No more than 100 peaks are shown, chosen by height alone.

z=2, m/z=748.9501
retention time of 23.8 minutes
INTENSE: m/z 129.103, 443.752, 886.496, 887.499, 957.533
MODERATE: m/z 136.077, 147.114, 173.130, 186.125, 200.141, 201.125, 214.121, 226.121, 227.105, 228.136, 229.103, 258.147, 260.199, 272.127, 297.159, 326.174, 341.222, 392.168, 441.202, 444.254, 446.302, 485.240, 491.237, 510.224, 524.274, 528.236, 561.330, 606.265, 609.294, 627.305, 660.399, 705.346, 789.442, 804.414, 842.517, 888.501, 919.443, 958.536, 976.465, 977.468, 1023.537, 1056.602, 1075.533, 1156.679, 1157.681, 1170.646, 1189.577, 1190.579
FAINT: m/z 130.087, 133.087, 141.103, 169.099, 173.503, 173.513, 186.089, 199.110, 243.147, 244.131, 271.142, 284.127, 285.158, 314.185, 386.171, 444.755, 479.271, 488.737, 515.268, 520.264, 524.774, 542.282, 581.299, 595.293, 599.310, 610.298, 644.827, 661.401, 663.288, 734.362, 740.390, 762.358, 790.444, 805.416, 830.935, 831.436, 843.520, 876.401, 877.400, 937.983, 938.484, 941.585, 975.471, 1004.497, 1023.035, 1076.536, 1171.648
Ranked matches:
1. NLISQVANGQVLIK, very likely
Modifications: none
Chemical formula: C66H117N19O20
Calculated monoisotopic mass: 1495.8722 Da
Bond coverage: 6 of 13
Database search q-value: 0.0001
Source protein: Dolichyl-diphosphooligosaccharide--protein glycosyltransferase subunit 1 (OST1, P41543)
Location: 425-438
Taxon: Saccharomyces cerevisiae
Peak annotations:
mz,ion
147.114,y1 +K
260.199,y2 +I
842.517,y8
941.585,y9 +V
1156.679,y11 +SQ
228.136,b2 +NL
341.222,b3 +I
129.103,y1-H2O
130.087,y1-NH3
200.141,a2
843.520,y8 isotope
1157.681,y11 isotope

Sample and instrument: In terms of species, the sample is from Saccharomyces cerevisiae. Sample conditions: method: nano C18 LC, Orbitrap Fusion DDA, label-free. The digest was prepared with trypsin. Fragmentation was carried out by HCD.